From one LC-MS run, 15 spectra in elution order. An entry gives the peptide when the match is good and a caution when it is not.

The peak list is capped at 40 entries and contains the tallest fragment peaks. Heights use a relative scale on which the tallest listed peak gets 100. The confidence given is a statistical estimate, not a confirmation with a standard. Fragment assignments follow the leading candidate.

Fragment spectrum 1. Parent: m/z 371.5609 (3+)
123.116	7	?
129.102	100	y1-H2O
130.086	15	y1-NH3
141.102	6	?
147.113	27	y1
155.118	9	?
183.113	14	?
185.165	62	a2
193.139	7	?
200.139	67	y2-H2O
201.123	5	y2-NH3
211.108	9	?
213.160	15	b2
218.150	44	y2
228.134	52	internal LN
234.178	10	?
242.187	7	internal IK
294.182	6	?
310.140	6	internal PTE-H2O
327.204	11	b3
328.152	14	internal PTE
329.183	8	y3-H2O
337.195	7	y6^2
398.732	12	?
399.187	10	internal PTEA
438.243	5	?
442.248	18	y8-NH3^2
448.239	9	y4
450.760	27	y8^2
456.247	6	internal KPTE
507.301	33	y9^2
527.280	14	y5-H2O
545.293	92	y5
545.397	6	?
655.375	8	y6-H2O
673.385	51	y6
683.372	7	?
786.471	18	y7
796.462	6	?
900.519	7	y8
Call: VLNIKPTEAK - 99%

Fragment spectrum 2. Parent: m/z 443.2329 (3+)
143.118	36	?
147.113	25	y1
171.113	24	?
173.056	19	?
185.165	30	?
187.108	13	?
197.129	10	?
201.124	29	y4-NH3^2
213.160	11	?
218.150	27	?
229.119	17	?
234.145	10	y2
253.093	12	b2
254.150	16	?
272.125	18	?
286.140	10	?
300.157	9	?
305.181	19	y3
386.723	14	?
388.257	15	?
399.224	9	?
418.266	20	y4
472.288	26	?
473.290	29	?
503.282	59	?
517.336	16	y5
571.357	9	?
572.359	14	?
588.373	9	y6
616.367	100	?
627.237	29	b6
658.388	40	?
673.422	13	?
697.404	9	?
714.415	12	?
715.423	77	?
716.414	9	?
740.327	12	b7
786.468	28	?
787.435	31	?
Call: DHSATDLAVIASK - 99%

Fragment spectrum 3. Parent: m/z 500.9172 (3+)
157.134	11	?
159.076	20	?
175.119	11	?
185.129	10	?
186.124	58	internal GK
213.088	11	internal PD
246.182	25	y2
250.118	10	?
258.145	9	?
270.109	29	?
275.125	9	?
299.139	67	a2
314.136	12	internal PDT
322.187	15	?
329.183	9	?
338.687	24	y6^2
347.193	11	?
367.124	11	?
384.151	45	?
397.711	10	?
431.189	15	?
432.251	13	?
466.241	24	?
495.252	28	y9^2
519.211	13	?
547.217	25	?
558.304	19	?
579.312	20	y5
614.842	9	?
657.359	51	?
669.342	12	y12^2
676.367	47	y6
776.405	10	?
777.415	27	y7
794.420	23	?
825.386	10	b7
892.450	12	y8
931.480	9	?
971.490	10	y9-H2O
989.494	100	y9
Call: YYGKPDTPFGEVK - 99%

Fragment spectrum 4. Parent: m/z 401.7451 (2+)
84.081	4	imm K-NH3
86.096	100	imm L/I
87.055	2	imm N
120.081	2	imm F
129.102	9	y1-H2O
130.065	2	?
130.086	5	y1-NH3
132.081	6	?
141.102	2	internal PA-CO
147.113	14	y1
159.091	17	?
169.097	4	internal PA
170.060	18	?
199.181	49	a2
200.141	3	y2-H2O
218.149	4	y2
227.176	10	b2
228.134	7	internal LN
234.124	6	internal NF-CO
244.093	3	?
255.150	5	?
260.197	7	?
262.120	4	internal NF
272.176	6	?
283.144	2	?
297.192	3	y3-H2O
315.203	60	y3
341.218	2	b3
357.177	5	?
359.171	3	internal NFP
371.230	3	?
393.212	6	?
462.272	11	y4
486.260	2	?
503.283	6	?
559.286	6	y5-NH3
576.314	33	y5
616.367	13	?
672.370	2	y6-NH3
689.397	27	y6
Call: LLNFPAK - 99%

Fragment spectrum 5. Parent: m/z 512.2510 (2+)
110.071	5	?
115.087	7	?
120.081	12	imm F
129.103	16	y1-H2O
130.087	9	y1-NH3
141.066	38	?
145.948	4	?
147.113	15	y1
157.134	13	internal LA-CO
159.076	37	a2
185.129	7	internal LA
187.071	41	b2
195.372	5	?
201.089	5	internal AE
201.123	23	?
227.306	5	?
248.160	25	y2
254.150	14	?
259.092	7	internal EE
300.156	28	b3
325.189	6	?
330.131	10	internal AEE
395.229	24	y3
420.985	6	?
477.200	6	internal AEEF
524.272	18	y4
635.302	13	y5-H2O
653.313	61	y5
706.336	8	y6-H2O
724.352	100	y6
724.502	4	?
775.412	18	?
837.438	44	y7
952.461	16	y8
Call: ADLAEEFTK - 90%

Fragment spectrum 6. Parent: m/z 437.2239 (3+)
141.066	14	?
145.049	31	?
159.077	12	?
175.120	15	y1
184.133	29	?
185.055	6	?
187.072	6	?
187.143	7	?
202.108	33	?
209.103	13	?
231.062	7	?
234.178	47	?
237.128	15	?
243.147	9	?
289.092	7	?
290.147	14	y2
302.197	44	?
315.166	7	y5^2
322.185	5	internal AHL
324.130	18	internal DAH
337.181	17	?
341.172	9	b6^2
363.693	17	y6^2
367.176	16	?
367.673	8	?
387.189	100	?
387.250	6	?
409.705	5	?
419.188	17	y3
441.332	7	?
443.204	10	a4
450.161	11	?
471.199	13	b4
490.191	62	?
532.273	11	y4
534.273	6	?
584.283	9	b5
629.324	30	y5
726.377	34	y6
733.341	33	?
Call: FDAHLPPLEDR - 99%

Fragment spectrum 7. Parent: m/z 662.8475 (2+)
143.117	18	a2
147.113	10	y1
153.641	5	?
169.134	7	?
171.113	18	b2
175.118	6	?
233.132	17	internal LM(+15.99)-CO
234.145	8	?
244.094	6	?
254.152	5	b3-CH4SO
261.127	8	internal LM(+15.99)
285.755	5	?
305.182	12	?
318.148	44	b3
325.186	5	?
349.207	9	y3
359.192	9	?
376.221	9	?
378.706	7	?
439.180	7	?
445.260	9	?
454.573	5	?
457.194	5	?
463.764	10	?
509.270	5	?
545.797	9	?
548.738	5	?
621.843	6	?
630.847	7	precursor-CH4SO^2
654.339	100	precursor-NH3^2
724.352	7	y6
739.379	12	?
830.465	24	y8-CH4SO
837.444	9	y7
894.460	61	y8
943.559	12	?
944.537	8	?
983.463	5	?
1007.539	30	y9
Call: GLM(+15.99)IGLEM(+15.99)VTTK - 99%

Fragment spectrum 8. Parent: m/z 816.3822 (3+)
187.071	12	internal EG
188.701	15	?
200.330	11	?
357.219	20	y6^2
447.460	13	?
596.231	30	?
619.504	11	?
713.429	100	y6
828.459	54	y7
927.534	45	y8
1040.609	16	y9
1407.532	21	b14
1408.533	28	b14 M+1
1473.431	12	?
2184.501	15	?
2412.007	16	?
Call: DTPPAHGDGDEEGELVDPQTVLR - 60%

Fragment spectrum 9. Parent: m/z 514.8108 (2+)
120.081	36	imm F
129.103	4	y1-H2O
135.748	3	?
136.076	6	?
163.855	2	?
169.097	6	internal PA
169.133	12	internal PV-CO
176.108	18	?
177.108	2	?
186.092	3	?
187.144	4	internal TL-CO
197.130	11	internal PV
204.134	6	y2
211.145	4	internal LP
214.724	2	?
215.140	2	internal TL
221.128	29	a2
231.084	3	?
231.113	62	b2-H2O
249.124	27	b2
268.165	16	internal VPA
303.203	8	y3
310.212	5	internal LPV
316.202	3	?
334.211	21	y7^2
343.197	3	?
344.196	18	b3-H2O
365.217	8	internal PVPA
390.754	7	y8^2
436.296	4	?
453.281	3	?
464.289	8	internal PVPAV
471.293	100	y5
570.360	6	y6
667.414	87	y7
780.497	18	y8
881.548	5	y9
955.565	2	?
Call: FTLPVPAVGK - 99%

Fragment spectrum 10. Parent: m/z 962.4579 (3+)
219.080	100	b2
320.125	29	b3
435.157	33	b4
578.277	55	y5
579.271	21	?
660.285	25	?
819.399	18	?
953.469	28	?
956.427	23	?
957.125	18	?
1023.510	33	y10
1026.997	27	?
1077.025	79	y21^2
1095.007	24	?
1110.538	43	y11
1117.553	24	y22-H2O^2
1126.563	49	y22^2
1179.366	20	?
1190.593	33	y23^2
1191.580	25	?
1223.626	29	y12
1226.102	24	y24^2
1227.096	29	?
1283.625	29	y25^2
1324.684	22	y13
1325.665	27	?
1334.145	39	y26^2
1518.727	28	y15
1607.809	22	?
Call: M(+15.99)ATDAQVTFESAVGHTISGSTTVSQSEK - 90%

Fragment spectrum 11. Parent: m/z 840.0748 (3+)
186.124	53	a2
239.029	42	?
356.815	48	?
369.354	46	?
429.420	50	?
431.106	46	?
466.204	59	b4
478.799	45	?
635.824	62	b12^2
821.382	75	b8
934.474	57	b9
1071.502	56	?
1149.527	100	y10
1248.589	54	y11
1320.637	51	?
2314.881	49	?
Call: NVDHVANAIHQAVTTIQDDDVDK - 60%

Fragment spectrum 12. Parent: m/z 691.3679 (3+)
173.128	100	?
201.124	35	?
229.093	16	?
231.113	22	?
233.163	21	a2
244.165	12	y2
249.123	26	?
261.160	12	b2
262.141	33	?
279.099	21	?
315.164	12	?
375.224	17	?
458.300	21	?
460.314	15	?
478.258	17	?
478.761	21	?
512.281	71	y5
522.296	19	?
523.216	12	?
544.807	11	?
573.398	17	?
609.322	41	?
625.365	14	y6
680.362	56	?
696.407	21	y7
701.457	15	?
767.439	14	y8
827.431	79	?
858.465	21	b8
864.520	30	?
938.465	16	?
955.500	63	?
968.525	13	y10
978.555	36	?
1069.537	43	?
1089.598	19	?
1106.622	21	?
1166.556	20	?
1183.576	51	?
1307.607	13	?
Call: FLEQAGLVVM(+15.99)SNAAIPGNPK - 90%
Likely interfering peptide: SLNNQFASFIDK (2+, m/z 692.35): b2 at 201.124, y2 at 262.141, b3 at 315.164, y3 at 375.224, y5 at 609.322, y6 at 680.362, y7 at 827.431, y10 at 1183.576

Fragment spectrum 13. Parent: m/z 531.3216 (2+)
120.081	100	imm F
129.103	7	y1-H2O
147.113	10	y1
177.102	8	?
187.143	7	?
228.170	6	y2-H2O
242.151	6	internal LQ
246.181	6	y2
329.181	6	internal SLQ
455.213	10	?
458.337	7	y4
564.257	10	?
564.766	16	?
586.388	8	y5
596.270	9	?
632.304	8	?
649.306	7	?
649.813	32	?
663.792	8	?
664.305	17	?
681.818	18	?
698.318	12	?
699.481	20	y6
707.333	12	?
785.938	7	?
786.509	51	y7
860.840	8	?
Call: AGFSLQLVVK - 99%

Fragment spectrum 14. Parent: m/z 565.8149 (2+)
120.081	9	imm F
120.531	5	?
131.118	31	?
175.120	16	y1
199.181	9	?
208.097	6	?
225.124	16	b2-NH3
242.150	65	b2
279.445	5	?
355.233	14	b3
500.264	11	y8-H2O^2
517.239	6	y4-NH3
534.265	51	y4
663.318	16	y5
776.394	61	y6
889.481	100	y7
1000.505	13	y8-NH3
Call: LQLLEPFDR - 99%

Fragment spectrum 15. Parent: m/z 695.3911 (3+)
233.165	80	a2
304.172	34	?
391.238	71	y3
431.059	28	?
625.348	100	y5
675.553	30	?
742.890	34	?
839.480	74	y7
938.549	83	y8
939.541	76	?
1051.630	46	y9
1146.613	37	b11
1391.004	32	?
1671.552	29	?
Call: IFTTNSQGALIVTIPHPFK - 90%

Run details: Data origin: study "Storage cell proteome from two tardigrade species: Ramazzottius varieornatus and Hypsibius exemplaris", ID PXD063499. The study's record names Ramazzottius varieornatus and Hypsibius exemplaris. Two tardigrade species with different desiccation tolerance were compared by proteomics of their isolated storage cells, aiming to identify protein differences that could explain the tolerance disparity. Storage cells were isolated from starved adult animals of each species. Conditions of this sample: material: storage cells; treatment: starved 48 h. Proteolysis was carried out with trypsin. Recorded with HCD fragmentation (instrument: Orbitrap Exploris 480).